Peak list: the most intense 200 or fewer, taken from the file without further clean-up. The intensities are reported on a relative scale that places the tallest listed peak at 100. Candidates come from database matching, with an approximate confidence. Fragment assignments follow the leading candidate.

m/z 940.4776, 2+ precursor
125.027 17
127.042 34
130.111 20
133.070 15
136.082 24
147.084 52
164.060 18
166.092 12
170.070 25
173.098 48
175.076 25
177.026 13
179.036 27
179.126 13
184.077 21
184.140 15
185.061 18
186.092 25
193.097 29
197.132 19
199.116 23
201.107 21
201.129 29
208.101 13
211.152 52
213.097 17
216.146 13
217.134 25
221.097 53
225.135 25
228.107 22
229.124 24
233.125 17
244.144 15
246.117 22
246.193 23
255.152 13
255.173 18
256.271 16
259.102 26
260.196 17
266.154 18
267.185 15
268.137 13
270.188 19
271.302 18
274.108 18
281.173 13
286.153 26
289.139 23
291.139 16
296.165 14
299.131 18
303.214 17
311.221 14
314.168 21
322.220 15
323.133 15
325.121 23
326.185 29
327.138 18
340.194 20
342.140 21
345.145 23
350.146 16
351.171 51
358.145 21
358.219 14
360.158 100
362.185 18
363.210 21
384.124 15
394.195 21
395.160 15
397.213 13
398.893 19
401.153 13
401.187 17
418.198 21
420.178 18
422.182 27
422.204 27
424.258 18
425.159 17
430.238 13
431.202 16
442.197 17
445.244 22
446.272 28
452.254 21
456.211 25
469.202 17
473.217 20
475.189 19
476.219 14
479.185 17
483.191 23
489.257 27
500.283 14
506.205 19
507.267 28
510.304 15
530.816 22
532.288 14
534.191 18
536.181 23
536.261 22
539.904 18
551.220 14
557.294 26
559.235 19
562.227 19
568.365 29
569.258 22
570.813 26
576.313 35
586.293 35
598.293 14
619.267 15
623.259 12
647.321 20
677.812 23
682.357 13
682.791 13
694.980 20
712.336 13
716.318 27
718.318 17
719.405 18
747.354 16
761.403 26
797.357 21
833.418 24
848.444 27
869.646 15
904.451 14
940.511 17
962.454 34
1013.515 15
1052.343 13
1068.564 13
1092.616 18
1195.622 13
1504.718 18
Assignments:
246.19 y2 +VK
446.27 y4 +EA
761.40 y7 +SVE
848.44 y8 +S
1068.56 y10 +GY
175.08 b2 +SS
246.12 b3 +A
360.16 b4 +N
473.22 b5 +L
557.29 y5-18
647.32 y12-17^2
228.11 b3-18
342.14 b4-18
456.21 b5-17
147.08 a2
445.24 a5
Possible sequences:
1) SSANLPLEGYSSVEEAVK 0.90
PTMs: none
Precursor error: +10.4 ppm
Cleavages seen: 9 of 17
Neutral mass: 1878.941 Da
Order not shown by the fragments: P6-E8, G9-Y10, S12-E14, E15-A16, V17-K18

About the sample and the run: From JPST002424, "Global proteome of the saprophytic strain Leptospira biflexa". Recorded for this sample: organism: Leptospira biflexa; strain: serovar Patoc strain Patoc 1 (Paris); fraction: gel section 9. The enzyme used for digestion was trypsin. Acquisition instrument: Q Exactive.